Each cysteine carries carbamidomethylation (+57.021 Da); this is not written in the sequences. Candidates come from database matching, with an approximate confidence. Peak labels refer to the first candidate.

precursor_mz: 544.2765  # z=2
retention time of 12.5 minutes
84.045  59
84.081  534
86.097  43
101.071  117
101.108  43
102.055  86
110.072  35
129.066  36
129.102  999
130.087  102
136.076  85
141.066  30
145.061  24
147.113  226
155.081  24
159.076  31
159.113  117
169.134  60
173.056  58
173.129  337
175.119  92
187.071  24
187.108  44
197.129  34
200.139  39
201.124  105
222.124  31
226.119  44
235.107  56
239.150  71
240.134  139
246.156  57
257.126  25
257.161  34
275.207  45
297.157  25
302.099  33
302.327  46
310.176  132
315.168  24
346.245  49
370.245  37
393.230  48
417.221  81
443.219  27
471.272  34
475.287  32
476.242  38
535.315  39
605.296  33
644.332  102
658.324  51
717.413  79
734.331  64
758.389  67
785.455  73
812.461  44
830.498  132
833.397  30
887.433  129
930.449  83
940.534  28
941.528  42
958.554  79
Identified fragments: 84.045 imm(E-18), 101.071 imm(Q), 102.055 imm(E), 173.129 a2, 175.119 y1, 201.124 b2, 417.221 y4, 758.389 y7, 887.433 y8
Rank 1: TVENVQGGQR (confidence 0.90)
Mods: none | Molecular formula: C43H74N16O17 | Error: -3.1 ppm | Bond coverage: 4 of 9 | From protein: Uncharacterized protein (QR46_0720, A0A132NYY9)

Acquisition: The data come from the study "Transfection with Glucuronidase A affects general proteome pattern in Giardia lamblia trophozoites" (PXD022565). This sample is of Giardia duodenalis assemblage B origin. Sample conditions: strain: WBC6; material: trophozoites; genotype: wild type (untransfected); medium: modified TYI-S-33. Proteolysis: trypsin. Acquisition details: instrument Q Exactive HF, fragmentation HCD.